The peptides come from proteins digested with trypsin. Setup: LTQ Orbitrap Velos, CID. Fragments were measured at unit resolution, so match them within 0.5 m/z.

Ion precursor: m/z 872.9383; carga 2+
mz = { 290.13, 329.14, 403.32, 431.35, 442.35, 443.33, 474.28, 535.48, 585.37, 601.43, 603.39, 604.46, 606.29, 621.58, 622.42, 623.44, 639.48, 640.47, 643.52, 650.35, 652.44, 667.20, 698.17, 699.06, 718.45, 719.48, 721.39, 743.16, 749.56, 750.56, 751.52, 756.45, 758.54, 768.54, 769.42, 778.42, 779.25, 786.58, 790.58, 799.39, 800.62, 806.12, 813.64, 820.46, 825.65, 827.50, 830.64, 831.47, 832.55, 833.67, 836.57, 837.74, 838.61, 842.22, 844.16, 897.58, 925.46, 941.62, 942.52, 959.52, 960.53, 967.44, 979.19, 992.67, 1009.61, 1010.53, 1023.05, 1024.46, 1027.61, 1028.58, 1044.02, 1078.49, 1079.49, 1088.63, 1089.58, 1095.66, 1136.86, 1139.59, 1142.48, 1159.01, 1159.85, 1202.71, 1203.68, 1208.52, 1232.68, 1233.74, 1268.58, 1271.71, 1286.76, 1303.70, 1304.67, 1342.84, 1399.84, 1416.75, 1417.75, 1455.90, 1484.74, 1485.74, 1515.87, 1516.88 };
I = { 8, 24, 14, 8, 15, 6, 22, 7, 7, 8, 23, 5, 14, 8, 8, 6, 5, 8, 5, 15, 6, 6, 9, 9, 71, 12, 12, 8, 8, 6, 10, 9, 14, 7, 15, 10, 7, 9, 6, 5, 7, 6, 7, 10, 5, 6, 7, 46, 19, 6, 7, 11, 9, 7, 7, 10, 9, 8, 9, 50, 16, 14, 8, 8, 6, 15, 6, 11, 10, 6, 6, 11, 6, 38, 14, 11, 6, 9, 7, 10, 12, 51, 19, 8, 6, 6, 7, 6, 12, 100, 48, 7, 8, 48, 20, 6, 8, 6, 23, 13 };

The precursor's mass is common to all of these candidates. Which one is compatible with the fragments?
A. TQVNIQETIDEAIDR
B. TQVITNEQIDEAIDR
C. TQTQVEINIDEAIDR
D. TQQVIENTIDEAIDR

Candidate B, TQVITNEQIDEAIDR.

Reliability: confident, 99%
Assigned peaks: 290.13 -> y2, 329.14 -> b3, 403.32 -> y3, 442.35 -> b4, 443.33 -> b4 M+1, 474.28 -> y4, 585.37 -> y5-H2O, 603.39 -> y5, 604.46 -> y5 M+1, 639.48 -> b6-H2O, 640.47 -> b6-NH3, 652.44 -> y11^2+, 718.45 -> y6, 719.48 -> y6 M+1, 758.54 -> y13^2+ or a7, 768.54 -> b7-H2O, 769.42 -> b7-NH3, 786.58 -> b7, 831.47 -> y7, 832.55 -> y7 M+1, 897.58 -> b8-NH3, 941.62 -> y8-H2O, 942.52 -> y8-NH3, 959.52 -> y8, 960.53 -> y8 M+1, 1009.61 -> b9-H2O, 1010.53 -> b9-NH3, 1027.61 -> b9, 1028.58 -> b9 M+1, 1088.63 -> y9, 1089.58 -> y9 M+1, 1202.71 -> y10, 1203.68 -> y10 M+1, 1271.71 -> b11, 1303.70 -> y11, 1304.67 -> y11 M+1, 1342.84 -> b12, 1416.75 -> y12, 1417.75 -> y12 M+1, 1455.90 -> b13, 1515.87 -> y13, 1516.88 -> y13 M+1